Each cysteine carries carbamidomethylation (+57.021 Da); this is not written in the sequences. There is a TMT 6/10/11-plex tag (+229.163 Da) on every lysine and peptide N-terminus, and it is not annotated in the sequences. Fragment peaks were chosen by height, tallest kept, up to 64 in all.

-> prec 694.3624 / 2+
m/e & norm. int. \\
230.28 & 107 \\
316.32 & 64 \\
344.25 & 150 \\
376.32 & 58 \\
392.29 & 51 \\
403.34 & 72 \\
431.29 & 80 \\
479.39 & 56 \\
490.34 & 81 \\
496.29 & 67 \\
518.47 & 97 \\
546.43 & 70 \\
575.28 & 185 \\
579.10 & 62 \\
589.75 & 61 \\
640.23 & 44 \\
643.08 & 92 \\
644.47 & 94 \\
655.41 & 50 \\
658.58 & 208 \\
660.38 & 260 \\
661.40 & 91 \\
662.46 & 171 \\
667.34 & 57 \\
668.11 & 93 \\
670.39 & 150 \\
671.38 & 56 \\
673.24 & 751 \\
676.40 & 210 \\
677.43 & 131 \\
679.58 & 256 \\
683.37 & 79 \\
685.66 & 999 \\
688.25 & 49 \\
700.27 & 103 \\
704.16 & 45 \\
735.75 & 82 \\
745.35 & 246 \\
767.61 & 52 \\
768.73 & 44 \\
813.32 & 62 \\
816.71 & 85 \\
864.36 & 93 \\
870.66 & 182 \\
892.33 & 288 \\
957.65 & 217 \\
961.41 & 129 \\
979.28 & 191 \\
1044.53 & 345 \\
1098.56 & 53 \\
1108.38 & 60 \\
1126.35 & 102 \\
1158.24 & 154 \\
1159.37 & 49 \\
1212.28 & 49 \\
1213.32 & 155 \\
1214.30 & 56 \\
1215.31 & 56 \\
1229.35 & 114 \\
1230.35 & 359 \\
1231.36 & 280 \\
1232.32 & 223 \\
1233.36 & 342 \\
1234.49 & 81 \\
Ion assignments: 316.32 a1 | 344.25 b1 | 392.29 y3-NH3 | 403.34 a2 | 431.29 b2 | 490.34 a3 | 496.29 y4 | 518.47 b3 | 575.28 b4 | 643.08 y5 | 660.38 a5 | 670.39 b5-H2O | 683.37 y6-NH3 | 685.66 precursor-H2O++ | 688.25 b5 | 700.27 y6 | 745.35 b6 | 813.32 y7 | 870.66 y8 | 892.33 b7 | 957.65 y9 | 961.41 b8-H2O | 1044.53 y10 | 1098.56 a9
Candidates, best first: {"NSSGLGFSFSR": "99%"}
Matched intensity: 44% | Backbone bonds with an ion: 7 of 10 | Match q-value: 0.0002 | Precursor neutral mass: 1386.710 Da

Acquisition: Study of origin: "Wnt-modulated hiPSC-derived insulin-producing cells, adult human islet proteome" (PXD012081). Species sampled: Homo sapiens. The sample: run type: fraction series; material: hiPSC-derived pancreatic endocrine cells and adult pancreatic islets (mixed in TMT pool); extract: basic pH reversed-phase peptide fraction. Cleavage enzyme: trypsin. Spectra were recorded on Orbitrap Fusion using CID fragmentation. Fragment m/z values are accurate only to about 0.5.